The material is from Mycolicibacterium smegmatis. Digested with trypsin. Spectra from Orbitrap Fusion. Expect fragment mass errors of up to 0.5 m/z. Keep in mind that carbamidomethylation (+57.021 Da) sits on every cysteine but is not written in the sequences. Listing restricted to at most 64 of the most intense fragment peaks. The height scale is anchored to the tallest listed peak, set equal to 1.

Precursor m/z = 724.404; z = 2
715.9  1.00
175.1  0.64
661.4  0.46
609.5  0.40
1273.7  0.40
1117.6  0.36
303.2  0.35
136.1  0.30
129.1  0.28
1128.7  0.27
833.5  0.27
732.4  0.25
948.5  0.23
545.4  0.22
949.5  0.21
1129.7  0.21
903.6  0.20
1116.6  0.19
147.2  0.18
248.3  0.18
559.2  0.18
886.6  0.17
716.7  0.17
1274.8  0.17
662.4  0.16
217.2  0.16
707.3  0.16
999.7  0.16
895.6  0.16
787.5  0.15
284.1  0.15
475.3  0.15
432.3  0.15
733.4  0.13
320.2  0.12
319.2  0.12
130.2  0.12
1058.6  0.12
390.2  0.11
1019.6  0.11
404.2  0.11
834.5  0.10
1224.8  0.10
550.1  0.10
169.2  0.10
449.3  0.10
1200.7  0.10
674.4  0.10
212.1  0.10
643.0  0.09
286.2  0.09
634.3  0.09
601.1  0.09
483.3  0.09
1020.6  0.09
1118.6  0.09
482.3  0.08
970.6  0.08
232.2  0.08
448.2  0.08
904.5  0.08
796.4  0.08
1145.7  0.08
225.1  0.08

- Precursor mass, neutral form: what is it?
  Neutral mass: 1446.793 Da; formula: (m/z − 1.00728) × 2.

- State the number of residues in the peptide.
  Its length is 11 residues.

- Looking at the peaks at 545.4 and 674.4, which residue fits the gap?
  Gap of 129.0 observed, consistent with residue mass 129.0 for glutamate (E).

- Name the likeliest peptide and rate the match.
    YREIVLENQKR, very high

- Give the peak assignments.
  [(175.1, "y1"), (545.4, "y4"), (674.4, "y5"), (787.5, "y6"), (886.6, "y7"), (999.7, "y8"), (1128.7, "y9"), (643.0, "y10^2"), (320.2, "b2"), (449.3, "b3"), (225.1, "b3^2"), (661.4, "b5"), (903.6, "b7"), (1145.7, "b9"), (1273.7, "b10"), (432.3, "b3-NH3"), (303.2, "y2 or b2-NH3"), (662.4, "b5+i"), (904.5, "b7+i"), (1129.7, "y9+i"), (1274.8, "b10+i")]

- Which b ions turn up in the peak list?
  b2, b3, b5, b7, b9 and b10.

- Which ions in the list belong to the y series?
  y1, y4, y5, y6, y7, y8, y9 and y10.